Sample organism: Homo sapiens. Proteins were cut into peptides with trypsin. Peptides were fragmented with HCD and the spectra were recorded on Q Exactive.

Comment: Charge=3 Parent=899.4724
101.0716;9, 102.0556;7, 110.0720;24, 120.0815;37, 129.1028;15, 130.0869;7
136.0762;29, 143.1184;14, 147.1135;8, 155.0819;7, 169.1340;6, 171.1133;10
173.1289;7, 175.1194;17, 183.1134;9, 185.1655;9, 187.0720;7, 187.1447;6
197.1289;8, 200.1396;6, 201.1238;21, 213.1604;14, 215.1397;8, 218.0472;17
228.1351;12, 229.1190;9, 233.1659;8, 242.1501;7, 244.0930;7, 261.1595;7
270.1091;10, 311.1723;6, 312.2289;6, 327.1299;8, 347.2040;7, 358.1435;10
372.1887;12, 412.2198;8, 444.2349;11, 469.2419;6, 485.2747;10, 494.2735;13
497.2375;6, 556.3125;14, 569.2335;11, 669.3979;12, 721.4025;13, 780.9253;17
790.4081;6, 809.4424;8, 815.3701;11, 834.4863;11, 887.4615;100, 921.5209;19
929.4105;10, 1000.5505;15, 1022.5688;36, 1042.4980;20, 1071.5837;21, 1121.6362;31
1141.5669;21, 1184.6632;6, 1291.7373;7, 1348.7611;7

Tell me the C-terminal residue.
Arginine [R].

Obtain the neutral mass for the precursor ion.
In daltons, 2695.395, from (m/z − 1.00728) × 3.

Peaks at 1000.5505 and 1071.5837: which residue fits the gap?
The interval measures 71.0332 and matches alanine (A), residue mass 71.0371.

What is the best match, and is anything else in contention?
- SNTHEFVNLVK(gg)ELALPGELTQSR | 0.99

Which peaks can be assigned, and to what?
ion	m/z
y(1)	175.1194
y(7)	790.4081
y(8)	887.4615
y(8)++	444.2349
y(9)	1000.5505
y(10)	1071.5837
y(11)	1184.6632
b(5)	569.2335
b(7)	815.3701
b(8)	929.4105
b(9)	1042.4980
b(10)	1141.5669
internal-K(gg)EL	485.2747
internal-K(gg)ELA	556.3125
imm. Q	101.0716
imm. E	102.0556
imm. H	110.0720
imm. F	120.0815

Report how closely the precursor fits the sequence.
Calc. m/z 899.4716, error +0.9 ppm.

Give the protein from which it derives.
Vacuolar protein sorting-associated protein 26A (VPS26A, O75436), residues 83 to 105.

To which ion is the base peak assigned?
The ion at m/z 887.4615 is y(8), corresponding to the last 8 residues (PGELTQSR), charge 1+.

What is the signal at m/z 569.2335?
For m/z 569.2335, the assignment is b(5): the first 5 residues (SNTHE), charge 1+.